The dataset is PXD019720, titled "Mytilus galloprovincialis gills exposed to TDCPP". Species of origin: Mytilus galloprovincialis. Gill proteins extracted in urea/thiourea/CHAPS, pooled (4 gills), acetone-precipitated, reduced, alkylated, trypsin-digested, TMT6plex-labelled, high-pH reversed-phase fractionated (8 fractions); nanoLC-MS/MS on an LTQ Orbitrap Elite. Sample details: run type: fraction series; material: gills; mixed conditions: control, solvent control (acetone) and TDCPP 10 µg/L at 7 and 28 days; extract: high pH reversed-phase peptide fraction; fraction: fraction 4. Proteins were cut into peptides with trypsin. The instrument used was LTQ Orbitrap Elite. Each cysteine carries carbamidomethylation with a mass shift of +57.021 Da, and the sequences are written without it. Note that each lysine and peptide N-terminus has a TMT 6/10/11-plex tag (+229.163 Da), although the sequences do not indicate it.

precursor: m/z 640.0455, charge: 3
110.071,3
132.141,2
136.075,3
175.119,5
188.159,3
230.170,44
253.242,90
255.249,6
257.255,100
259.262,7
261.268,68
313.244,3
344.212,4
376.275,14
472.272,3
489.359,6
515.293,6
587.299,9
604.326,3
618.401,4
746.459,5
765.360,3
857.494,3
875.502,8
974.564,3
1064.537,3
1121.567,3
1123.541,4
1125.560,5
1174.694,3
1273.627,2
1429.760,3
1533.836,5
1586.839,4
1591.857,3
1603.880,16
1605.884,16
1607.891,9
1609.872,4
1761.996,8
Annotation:
m/z 230.170: whole tag
m/z 344.212: b1
m/z 376.275: y1
m/z 472.272: b2
m/z 489.359: y2
m/z 587.299: b3
m/z 618.401: y3
m/z 746.459: y4
m/z 857.494: y5-H2O
m/z 875.502: y5
m/z 974.564: y6
m/z 1429.760: b8
Plausible peptides:
1. NQDKVEQELK, 90%
PTMs: only the fixed ones
Formula: C75[13C]12H147N18[15N]3O26
Share of listed intensity explained: 21%
Backbone bonds with an ion: 9 of 9
Organism: Mytilus galloprovincialis
Measured neutral mass: 1917.115 Da